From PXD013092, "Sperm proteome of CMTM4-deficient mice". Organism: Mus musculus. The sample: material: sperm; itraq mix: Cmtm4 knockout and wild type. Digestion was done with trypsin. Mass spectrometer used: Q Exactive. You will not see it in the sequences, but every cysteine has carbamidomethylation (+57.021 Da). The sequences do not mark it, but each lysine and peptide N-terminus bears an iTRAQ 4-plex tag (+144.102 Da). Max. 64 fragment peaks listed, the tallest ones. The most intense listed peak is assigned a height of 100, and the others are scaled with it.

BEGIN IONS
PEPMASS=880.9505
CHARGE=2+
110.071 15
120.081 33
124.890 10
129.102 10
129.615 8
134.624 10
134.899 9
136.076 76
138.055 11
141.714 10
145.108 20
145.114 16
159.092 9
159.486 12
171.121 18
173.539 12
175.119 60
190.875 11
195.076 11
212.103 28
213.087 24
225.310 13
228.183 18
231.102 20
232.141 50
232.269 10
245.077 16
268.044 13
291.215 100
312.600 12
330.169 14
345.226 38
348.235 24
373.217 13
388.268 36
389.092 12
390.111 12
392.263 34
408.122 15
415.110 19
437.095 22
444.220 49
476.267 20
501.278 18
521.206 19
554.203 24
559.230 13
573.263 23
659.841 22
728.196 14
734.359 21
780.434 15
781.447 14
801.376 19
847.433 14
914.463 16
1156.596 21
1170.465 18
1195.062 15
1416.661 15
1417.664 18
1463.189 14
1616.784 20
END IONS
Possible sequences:
- SIMEELLVEEGPDR, probability 0.90
Share of listed intensity explained: 29%
Cleavages seen: 10 of 13
From protein: MYCBP-associated protein (Mycbpap, Q5SUV2)
Peak identities: 145.108 intact tag; 175.119 y_1; 232.141 b_1; 345.226 b_2; 444.220 y_4; 476.267 b_3; 573.263 y_5; 734.359 b_5; 801.376 y_7; 847.433 b_6; 914.463 y_8; 1156.596 y_10; 1416.661 y_12; 1417.664 y_12 iso1